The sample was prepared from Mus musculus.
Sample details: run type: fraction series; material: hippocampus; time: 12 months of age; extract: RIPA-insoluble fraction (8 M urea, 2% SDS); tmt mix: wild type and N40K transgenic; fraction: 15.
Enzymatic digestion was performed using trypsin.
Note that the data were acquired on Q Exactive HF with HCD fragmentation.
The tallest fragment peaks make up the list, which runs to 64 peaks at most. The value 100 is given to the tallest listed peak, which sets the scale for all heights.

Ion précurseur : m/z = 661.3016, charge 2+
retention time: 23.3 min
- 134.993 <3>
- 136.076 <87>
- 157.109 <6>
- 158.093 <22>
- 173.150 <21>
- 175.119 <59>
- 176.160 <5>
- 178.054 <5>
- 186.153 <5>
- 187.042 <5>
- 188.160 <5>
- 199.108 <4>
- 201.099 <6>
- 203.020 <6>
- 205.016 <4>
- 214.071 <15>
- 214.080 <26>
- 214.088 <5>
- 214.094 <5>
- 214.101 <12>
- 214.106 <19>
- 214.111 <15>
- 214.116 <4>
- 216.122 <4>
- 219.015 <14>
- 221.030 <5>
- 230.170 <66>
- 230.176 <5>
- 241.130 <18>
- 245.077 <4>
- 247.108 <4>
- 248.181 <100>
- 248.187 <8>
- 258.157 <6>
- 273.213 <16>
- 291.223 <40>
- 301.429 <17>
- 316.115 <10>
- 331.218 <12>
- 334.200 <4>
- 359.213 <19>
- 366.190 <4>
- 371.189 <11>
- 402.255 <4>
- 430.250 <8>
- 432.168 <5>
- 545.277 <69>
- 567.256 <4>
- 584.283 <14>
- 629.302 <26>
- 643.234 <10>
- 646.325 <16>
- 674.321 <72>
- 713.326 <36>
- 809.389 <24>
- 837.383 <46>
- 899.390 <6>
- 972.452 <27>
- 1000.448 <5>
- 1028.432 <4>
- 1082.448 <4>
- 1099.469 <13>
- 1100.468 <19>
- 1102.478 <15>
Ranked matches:
* (+229.16)-EADEYYM(+15.99)R 99%
PTMs: a TMT 6/10/11-plex tag on the N-terminus and oxidation on M7
Chemical formula: C54[13C]4H85N12[15N]O20S
Precursor error: +2.1 ppm
Matched intensity: 56%
Source protein: Protein shisa-6 (Shisa6, Q3UH99)
Residues: 346-353
Measured neutral mass: 1320.589 Da
Residues the ladder does not order: none
Annotated peaks: 136.076 (imm. Y), 157.109 (y(1)-H2O), 158.093 (y(1)-NH3), 175.119 (y(1)), 230.170 (tag ion), 258.157 (y(2)-CH4SO), 316.115 (int. ADE), 331.218 (a(1)), 359.213 (b(1)), 402.255 (a(2)), 430.250 (b(2)), 545.277 (b(3)), 584.283 (y(4)-CH4SO), 629.302 (parent-CH4SO^2), 646.325 (a(4)), 674.321 (b(4)), 713.326 (y(5)-CH4SO), 809.389 (a(5)), 837.383 (b(5)), 899.390 (y(7)-CH4SO), 972.452 (a(6)), 1000.448 (b(6))